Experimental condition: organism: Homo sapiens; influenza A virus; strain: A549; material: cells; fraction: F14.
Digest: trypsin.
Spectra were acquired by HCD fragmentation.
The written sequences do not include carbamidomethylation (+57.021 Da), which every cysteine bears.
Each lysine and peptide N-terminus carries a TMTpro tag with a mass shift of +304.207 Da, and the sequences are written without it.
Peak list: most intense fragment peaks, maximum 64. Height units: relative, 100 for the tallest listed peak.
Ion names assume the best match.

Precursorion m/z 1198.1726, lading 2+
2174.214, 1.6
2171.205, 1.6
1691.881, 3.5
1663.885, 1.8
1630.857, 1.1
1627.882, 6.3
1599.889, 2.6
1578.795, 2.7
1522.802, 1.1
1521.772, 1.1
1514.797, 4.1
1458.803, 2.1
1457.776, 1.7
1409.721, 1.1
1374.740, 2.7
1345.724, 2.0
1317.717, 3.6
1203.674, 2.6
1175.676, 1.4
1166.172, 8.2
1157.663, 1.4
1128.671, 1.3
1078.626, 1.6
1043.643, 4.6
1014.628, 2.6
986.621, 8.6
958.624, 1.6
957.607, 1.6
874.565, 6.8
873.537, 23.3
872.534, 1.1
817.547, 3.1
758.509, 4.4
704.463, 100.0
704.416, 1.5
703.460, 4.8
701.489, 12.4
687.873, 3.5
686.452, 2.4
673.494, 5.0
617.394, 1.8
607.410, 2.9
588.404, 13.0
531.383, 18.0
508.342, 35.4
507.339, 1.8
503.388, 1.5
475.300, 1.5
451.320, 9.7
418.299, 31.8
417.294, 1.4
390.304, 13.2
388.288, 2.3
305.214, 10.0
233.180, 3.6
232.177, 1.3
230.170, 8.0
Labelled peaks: 305.214 -> tag ion; 390.304 -> a1; 418.299 -> b1; 451.320 -> y1; 503.388 -> a2; 508.342 -> y2; 531.383 -> b2; 588.404 -> b3; 607.410 -> y3; 673.494 -> a4; 686.452 -> y4-H2O; 701.489 -> b4; 704.463 -> y4; 758.509 -> b5; 817.547 -> y5; 873.537 -> b6; 874.565 -> y6; 957.607 -> y7-CH4SO; 958.624 -> a7; 986.621 -> b7; 1014.628 -> y8-CH4SO; 1043.643 -> b8; 1078.626 -> y8; 1128.671 -> y9-CH4SO; 1166.172 -> p-CH4SO 2+; 1175.676 -> a9; 1203.674 -> b9; 1317.717 -> b10; 1345.724 -> y11-CH4SO; 1374.740 -> b11; 1409.721 -> y11; 1457.776 -> b12-CH4SO; 1458.803 -> y12-CH4SO; 1514.797 -> b13-CH4SO; 1521.772 -> b12; 1522.802 -> y12; 1578.795 -> b13; 1627.882 -> b14-CH4SO; 1630.857 -> y14-CH4SO; 1663.885 -> a14; 1691.881 -> b14
Best hit: ILGLGDLGCNGM[+15.9949]GIPVGK
Conf.: 99%
PTMs: oxidation on M12 | Formula: C92[13C]14H181N23[15N]4O30S2 | Mass error: +1.9 ppm | Intensity explained: 90% | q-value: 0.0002 | Neutral mass: 2394.331 Da | Stretches of unproven order: none